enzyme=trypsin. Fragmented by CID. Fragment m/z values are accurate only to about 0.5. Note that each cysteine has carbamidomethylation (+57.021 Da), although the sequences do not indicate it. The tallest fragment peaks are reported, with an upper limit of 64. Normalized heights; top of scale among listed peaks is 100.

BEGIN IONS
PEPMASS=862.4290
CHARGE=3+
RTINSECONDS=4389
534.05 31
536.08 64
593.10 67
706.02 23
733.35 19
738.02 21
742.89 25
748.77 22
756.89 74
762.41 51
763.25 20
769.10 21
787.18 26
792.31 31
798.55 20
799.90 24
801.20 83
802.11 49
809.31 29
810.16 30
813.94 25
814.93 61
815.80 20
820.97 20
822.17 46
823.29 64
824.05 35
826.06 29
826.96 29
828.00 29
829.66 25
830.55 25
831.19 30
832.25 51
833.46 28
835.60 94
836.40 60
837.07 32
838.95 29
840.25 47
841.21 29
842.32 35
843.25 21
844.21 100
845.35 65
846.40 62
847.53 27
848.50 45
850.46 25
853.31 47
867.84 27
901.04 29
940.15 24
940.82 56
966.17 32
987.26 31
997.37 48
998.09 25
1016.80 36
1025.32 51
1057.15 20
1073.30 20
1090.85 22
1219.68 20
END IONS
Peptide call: TAVAQDDISGDGTTSTVIFIGELM(+15.99)K (probable, 90%)
PTMs: oxidation on M24
Calculated monoisotopic mass: 2584.2578 Da
Error: +2.8 ppm
Backbone bonds with an ion: 6 of 24
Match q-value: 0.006
Identified fragments: 536.08 is y4, 593.10 is y5, 756.89 is y14++, 810.16 is b17++, 853.31 is y7, 940.82 is b19++, 966.17 is y8, 997.37 is b20++, 1025.32 is b21++, 1073.30 is b11